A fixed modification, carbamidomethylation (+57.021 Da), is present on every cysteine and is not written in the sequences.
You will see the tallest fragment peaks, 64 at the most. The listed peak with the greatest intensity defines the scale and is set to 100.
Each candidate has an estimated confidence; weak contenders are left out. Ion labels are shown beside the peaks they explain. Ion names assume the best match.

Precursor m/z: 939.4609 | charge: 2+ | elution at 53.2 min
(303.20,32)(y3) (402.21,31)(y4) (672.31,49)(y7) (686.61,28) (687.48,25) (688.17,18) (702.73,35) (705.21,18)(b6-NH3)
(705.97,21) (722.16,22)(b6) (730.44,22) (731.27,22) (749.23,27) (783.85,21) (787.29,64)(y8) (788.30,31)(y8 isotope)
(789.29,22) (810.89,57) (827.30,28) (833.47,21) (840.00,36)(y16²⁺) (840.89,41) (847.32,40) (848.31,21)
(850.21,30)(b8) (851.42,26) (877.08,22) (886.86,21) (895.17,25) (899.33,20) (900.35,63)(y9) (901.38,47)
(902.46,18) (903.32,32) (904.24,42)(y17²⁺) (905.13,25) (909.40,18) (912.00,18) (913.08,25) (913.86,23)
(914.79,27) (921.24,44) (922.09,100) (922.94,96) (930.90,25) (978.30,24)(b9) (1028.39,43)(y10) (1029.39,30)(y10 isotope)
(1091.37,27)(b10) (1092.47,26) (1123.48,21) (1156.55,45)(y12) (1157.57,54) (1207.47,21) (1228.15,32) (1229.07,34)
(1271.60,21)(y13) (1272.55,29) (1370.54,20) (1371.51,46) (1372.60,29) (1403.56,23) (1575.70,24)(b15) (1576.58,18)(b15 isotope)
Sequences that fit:
#1 AQLYMDGAQIDGNVVGAR: high
Modified residues: none
Molecular formula: C79H128N24O27S
Monoisotopic mass: 1876.9101 Da
Error: -1.5 ppm
Matched intensity: 32%
Measured neutral mass: 1876.907 Da

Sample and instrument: Enzymatic digestion was performed using trypsin. Spectra were acquired by CID fragmentation. Expect fragment mass errors of up to 0.5 m/z.